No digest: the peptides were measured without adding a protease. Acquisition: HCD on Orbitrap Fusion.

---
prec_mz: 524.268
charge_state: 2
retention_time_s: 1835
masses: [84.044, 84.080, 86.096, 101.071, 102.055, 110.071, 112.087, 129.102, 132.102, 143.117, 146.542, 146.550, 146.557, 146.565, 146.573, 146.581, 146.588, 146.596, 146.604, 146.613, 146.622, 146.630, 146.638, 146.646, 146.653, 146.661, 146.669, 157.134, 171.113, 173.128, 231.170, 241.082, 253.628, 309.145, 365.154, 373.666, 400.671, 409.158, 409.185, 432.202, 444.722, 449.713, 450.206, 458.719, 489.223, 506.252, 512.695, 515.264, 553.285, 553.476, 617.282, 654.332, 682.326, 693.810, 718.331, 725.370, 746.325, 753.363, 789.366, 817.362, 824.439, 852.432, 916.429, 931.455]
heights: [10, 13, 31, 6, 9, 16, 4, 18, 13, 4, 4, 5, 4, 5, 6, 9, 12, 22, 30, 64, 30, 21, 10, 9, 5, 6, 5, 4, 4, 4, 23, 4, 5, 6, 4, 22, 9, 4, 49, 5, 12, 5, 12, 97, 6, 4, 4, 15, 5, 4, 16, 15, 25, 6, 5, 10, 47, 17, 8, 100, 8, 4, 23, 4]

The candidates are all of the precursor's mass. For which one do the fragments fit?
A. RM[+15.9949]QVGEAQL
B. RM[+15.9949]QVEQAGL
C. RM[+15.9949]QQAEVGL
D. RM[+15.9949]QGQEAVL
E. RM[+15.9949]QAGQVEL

(D)

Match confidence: secure, 99%
Annotated peaks: b(7) = 817.36 | b(8)²⁺ = 458.72 | b(7)²⁺ = 409.19 | b(6) = 746.33 | imm L/I = 86.10 | b(6)-CH4SO = 682.33 | y(2) = 231.17 | b(8) = 916.43 | b(6)²⁺ = 373.67 | b(7)-CH4SO = 753.36 | b(5) = 617.28 | p-H2O²⁺ = 515.26 | y(1) = 132.10 | b(8)-NH3²⁺ = 450.21 | imm E-H2O = 84.04 | b(7)-NH3²⁺ = 400.67 | imm E = 102.06 | a(7) = 789.37 | imm Q = 101.07 | b(5)²⁺ = 309.15 | b(4) = 489.22 | b(3) = 432.20 | b(8)-H2O²⁺ = 449.71 | a(6) = 718.33 | b(5)-CH4SO = 553.29 | b(6)-NH3²⁺ = 365.15 | AV internal = 171.11 | b(8)-CH4SO = 852.43 | imm R-NH3 = 112.09 | AV-CO internal = 143.12